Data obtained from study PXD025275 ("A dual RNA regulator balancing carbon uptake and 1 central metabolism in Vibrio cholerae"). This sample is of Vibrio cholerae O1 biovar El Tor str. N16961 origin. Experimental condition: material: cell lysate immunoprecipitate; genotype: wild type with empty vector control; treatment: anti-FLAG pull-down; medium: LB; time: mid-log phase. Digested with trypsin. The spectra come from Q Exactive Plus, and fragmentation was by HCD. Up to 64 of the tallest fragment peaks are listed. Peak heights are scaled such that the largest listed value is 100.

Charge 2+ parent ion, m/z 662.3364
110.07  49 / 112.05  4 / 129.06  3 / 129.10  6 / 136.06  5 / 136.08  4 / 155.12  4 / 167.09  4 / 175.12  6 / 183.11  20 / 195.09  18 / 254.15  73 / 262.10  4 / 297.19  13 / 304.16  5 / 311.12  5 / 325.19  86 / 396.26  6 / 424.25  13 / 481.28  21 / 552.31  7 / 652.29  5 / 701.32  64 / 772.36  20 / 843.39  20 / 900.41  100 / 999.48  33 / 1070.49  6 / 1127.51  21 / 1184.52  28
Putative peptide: (+26)-VGAAVGAAPGNEER
Probability: 90%
PTMs: an acetaldehyde adduct on the N-terminus; Calculated monoisotopic mass: 1322.6579 Da; Bonds covered: 9 of 13; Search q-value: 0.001; Species: Vibrio cholerae; Measured neutral mass: 1322.658 Da; Order taken from the database: V1-G2, P9-E12
Fragment assignments:
110.07  49 "?" / 112.05  4 "?" / 129.06  3 "GA internal" / 129.10  6 "?" / 136.06  5 "?" / 136.08  4 "?" / 155.12  4 "a2" / 167.09  4 "?" / 175.12  6 "y1" / 183.11  20 "b2" / 195.09  18 "?" / 254.15  73 "b3" / 262.10  4 "?" / 297.19  13 "a4" / 304.16  5 "y2" / 311.12  5 "?" / 325.19  86 "b4" / 396.26  6 "?" / 424.25  13 "b5" / 481.28  21 "b6" / 552.31  7 "b7" / 652.29  5 "?" / 701.32  64 "y6" / 772.36  20 "y7" / 843.39  20 "y8" / 900.41  100 "y9" / 999.48  33 "y10" / 1070.49  6 "?" / 1127.51  21 "?" / 1184.52  28 "?"